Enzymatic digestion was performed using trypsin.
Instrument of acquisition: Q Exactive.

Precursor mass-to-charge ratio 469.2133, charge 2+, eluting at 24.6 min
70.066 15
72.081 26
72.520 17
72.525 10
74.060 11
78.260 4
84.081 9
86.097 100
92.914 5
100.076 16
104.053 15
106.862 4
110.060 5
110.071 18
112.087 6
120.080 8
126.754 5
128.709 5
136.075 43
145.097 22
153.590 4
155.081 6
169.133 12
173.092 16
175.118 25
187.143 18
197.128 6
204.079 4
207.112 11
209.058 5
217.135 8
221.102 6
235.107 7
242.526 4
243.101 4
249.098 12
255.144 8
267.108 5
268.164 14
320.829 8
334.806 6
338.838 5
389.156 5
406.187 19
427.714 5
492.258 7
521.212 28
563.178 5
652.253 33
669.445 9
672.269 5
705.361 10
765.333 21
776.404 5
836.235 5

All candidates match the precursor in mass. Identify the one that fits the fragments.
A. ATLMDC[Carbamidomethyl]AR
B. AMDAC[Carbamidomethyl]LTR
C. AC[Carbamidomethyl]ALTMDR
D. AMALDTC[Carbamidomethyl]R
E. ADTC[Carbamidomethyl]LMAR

A.

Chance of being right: 99%
Peak assignments: immonium T at 74.060, immonium L/I at 86.097, immonium M at 104.053, immonium R-NH3 at 112.087, a2 at 145.097, b2-H2O at 155.081, b2 at 173.092, y1 at 175.118, b3-H2O at 268.164, y3-NH3 at 389.156, y3 at 406.187, y4 at 521.212, y5 at 652.253, y6 at 765.333